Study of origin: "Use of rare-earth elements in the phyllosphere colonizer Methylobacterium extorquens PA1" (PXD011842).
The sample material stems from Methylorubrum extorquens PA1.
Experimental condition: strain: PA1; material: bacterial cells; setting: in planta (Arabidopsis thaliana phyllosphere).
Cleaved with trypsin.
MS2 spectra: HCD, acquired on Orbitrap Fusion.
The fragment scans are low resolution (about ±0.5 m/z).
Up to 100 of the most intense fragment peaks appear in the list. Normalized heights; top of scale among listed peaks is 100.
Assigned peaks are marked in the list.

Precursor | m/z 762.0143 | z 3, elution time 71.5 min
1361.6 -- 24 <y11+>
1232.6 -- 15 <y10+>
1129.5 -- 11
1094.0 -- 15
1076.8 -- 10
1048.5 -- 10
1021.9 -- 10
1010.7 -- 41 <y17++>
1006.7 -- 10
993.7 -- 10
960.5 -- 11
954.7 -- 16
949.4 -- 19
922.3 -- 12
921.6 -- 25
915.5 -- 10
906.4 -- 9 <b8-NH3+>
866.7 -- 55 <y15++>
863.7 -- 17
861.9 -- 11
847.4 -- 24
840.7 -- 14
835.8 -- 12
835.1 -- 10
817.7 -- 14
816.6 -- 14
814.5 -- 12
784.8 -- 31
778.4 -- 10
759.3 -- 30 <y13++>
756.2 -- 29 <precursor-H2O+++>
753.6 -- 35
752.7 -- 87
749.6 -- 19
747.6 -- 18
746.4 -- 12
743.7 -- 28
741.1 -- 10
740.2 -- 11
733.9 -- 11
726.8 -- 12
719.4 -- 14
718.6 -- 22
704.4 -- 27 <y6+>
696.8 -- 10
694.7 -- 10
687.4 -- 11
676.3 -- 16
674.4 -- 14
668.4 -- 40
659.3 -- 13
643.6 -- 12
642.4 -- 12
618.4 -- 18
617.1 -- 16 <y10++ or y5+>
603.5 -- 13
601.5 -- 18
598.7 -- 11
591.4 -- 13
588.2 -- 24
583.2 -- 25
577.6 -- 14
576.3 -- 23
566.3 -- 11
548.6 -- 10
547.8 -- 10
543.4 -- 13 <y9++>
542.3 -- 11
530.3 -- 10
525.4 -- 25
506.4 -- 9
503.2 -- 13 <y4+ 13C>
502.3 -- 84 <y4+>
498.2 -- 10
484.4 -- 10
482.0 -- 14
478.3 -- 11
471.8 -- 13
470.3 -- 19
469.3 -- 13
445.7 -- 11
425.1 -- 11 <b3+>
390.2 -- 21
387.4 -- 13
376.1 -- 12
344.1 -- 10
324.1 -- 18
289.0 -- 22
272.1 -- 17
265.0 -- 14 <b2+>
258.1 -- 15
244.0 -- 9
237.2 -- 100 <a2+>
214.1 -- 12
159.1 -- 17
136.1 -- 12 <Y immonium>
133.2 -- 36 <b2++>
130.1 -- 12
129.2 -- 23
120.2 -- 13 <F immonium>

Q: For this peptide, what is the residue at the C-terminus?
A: K (lysine).

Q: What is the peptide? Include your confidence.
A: TYC(cam)QTLGVEFMHISDPEEK
Estimated confidence: confident, 99%